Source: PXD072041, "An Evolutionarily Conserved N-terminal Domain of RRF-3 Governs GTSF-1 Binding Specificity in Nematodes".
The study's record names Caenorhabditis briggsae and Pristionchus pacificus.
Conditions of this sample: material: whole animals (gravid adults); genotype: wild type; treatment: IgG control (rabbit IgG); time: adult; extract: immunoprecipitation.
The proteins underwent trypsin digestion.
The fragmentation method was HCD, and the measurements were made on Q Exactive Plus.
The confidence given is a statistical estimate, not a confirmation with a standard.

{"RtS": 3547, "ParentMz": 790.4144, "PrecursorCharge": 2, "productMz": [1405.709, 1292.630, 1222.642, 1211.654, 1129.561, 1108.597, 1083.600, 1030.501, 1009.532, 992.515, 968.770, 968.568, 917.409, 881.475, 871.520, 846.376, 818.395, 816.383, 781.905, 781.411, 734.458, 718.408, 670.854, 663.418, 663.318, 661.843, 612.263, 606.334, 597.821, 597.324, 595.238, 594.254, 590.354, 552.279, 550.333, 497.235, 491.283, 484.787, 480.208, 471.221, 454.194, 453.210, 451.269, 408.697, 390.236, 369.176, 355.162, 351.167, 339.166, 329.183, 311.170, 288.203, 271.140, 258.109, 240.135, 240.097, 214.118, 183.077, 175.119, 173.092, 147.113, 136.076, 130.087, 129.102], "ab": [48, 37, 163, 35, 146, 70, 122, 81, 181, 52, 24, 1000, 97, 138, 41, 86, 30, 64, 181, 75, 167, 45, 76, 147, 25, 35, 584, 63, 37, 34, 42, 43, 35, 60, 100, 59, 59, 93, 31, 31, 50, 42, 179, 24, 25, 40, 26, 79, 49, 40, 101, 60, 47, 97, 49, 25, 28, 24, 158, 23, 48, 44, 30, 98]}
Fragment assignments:
175.119: y1
288.203: y2
451.269: y3
550.333: y4
663.418: y5
734.458: y6
871.520: y7
968.568: y8
484.787: y8++
1083.600: y9
1211.654: y10
606.334: y10++
670.854: y11++
240.135: b2
369.176: b3
497.235: b4
612.263: b5
355.162: b6++
846.376: b7
917.409: b8
1030.501: b9
1129.561: b10
1292.630: b11
1405.709: b12
597.324: y10-H2O++
597.821: y10-NH3++
661.843: y11-H2O++
351.167: b3-H2O
480.208: b4-NH3
594.254: b5-H2O
595.238: b5-NH3
781.411: precursor-H2O++
781.905: precursor-NH3++
240.097: int(EQ-H2O)
258.109: int(EQ)
136.076: immonium Y
Top candidate: (-17.03)-QKEQDPHALVYIR
Match confidence: confident
Modified residues: cyclisation to pyroglutamate on the N-terminus; Elemental formula: C71H110N20O21; Mass error: -0.8 ppm; Intensity explained: 72%; Cleavages seen: 11 of 12; Neutral mass: 1578.814 Da; Order taken from the database: Q1-K2